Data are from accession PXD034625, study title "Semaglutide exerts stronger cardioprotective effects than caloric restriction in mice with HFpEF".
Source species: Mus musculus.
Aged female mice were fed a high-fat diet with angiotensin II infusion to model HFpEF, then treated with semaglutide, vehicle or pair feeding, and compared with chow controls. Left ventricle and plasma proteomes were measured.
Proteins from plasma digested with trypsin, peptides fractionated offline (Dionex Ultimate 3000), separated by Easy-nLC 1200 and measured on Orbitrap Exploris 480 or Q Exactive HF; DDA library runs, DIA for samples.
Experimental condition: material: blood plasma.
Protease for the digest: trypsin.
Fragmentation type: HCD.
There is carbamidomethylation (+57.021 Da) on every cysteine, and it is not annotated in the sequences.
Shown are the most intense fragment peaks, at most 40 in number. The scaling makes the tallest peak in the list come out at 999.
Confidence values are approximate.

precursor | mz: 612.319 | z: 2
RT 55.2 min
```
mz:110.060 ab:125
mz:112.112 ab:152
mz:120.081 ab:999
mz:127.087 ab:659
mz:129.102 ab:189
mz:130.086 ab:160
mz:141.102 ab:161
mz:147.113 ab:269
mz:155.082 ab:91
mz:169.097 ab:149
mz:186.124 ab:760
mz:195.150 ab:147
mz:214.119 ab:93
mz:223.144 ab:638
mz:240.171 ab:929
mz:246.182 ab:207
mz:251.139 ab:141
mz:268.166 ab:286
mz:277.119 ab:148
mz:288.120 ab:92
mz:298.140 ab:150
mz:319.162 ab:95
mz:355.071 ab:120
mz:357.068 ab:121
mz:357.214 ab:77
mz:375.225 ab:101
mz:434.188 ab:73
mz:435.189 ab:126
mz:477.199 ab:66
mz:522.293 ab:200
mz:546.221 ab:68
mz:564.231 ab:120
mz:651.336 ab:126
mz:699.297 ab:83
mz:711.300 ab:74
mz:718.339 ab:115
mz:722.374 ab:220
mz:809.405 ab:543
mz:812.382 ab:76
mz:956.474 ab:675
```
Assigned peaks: [(147.113, "y(1) +K"), (246.182, "y(2) +V"), (375.225, "y(3) +E"), (522.293, "y(4) +F"), (651.336, "y(5) +E"), (722.374, "y(6) +A"), (809.405, "y(7) +S"), (956.474, "y(8) +F"), (155.082, "b(1) +(+26)-Q"), (268.166, "b(2) +I"), (129.102, "y(1)-H2O"), (130.086, "y(1)-NH3"), (357.214, "y(3)-H2O"), (251.139, "b(2)-NH3"), (127.087, "a(1)"), (240.171, "a(2)"), (277.119, "int(EF)"), (288.120, "int(SAE)"), (435.189, "int(FSAE)"), (477.199, "int(AEFE)"), (120.081, "imm F")]
Top hit: (+26)-QIFSAEFEVK (fairly high)
PTMs: an acetaldehyde adduct on the N-terminus
Monoisotopic mass: 1222.6234 Da
Intensity explained: 65%
Cleavages seen: 9 of 9
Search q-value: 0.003
Source protein: Complement C3 (C3, P01027)
Residues: 217-226
Organism: Mus musculus
Observed mass: 1222.623 Da
Residues the ladder does not order: none